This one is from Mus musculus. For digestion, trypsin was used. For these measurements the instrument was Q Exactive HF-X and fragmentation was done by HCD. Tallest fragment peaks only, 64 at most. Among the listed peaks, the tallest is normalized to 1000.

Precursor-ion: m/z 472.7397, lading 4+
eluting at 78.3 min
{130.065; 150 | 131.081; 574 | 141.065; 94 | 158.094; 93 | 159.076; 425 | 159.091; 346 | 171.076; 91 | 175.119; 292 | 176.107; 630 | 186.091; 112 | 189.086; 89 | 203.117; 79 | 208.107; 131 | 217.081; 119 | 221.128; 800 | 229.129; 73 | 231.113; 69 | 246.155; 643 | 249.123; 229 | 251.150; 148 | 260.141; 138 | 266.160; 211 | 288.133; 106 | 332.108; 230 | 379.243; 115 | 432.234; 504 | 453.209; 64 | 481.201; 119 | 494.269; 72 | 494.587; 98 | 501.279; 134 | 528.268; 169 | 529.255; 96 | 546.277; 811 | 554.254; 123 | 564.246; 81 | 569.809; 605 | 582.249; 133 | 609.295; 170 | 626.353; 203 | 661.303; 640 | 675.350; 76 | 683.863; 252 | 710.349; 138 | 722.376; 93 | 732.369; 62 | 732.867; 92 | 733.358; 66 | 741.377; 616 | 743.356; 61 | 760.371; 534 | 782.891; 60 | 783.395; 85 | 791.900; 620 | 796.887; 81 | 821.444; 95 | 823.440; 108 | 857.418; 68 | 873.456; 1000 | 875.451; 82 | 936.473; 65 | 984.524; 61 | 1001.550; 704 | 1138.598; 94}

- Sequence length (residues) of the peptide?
  It contains 16 residues.

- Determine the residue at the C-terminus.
  Residue: arginine (R).

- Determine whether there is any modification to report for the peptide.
  No, nothing to report.

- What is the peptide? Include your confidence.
  * GTFTDDLHKLVDNWAR (firm)

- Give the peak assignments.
  a2 (131.081), b2-H2O (141.065), y1-NH3 (158.094), b2 (159.076), imm(W) (159.091), y1 (175.119), TD-CO internal (189.086), y3-NH3 2+ (208.107), TD internal (217.081), TF-CO internal (221.128), y2-NH3 (229.129), TF-H2O internal (231.113), y2 (246.155), TF internal (249.123), LH internal (251.150), HK internal (266.160), b3-H2O (288.133), TDD internal (332.108), LHK internal (379.243), y3 (432.234), DDLH internal (481.201), DLHK internal (494.269), y12 3+ (494.587), y8 2+ (501.279), y13 3+ (528.268), y4-NH3 (529.255), y4 (546.277), y9 2+ (569.809), y10 2+ (626.353), y5 (661.303), y11-NH3 2+ (675.350), y11 2+ (683.863), y12-H2O 2+ (732.369), y12-NH3 2+ (732.867), y12 2+ (741.377), y6 (760.371), y13-H2O 2+ (782.891), y13-H2O 2+ isotope (783.395), y13 2+ (791.900), b15 2+ (857.418), y7 (873.456), y8-NH3 (984.524), y8 (1001.550)

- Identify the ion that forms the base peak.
  The annotation at m/z 873.456 is y7, which stands for the last 7 residues (LVDNWAR), charge 1+.

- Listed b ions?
  b2 and b15.

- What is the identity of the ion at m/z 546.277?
  At m/z 546.277 the ion is y4, which denotes the last 4 residues (NWAR), charge 1+.